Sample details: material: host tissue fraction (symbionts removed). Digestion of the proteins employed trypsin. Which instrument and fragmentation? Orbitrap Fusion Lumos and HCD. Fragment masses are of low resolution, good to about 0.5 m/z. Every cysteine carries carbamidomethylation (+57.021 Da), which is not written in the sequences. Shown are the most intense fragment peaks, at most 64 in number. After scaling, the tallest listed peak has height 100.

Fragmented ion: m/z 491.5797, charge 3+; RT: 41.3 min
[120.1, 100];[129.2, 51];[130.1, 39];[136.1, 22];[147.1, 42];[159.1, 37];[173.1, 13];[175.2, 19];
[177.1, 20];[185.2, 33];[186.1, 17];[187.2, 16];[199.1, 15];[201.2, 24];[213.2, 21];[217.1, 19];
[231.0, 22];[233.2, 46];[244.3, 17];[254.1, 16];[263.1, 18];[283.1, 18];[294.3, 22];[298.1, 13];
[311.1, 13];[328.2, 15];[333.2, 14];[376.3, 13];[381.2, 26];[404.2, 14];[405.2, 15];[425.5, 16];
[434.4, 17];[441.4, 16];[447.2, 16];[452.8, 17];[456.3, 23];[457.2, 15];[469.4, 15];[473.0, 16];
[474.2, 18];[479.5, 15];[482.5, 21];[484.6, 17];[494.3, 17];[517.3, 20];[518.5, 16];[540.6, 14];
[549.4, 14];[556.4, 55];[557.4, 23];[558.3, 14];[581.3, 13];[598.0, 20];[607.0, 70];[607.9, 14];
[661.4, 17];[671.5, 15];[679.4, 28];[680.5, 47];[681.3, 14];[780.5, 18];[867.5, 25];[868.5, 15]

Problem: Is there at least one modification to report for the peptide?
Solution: No reportable modification.

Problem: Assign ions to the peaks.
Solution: 147.1: y1+ +K, 294.3: y2+ +F, 381.2: y3+ +S, 494.3: y4+ +I, 679.4: y6+ +GK, 780.5: y7+ +T, 867.5: y8+ +S, 434.4: y8++, 549.4: y10++ +DD, 607.0: y11++ +D, 680.5: y12++ +F, 376.3: b3+ +LFD, 129.2: y1-H2O+, 233.2: a2+, 120.1: Imm-F, 868.5: y8+ isotope

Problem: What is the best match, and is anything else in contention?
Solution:
* LFDDDSTGKISFK (0.99)

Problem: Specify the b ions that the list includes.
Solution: b3.

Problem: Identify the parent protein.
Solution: EF-hand domain-containing protein (A0A913XLZ5), residues 109 to 121.

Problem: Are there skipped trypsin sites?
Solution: After K9; 1 in total.